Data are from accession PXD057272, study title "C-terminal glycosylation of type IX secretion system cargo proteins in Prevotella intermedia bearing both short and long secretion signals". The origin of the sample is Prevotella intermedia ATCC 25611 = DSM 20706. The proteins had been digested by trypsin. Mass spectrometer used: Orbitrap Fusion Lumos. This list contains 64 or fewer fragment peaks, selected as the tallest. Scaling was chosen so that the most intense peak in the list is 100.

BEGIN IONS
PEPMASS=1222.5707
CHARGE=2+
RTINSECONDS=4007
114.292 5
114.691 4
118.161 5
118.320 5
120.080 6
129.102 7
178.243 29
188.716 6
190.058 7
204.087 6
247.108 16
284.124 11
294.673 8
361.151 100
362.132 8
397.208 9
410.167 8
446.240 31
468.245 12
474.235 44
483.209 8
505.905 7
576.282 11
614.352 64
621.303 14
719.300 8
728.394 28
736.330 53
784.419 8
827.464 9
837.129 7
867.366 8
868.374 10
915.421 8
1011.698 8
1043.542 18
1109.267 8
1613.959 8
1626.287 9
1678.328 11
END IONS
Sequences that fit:
1. [+26.0157]-YGNLFDMYEEITDVNPGELAK (0.90)
Theoretical neutral mass: 2443.1253 Da
Mass error: +0.6 ppm
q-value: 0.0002
Protein's organism: Prevotella intermedia
Order not shown by the fragments: Y1-G2, Y8-I11, T12-D13, P16-K21
Peak labels: 361.151: b(3), 614.352: y(6), 736.330: b(6), 474.235: b(4), 446.240: a(4), 728.394: y(7), 1043.542: y(10), 247.108: b(2), 621.303: b(5), 468.245: internal-PGELA, 284.124: internal-PGE, 397.208: internal-PGEL, 827.464: y(8), 719.300: b(6)-NH3, 867.366: b(7), 129.102: y(1)-H2O, 120.080: F immonium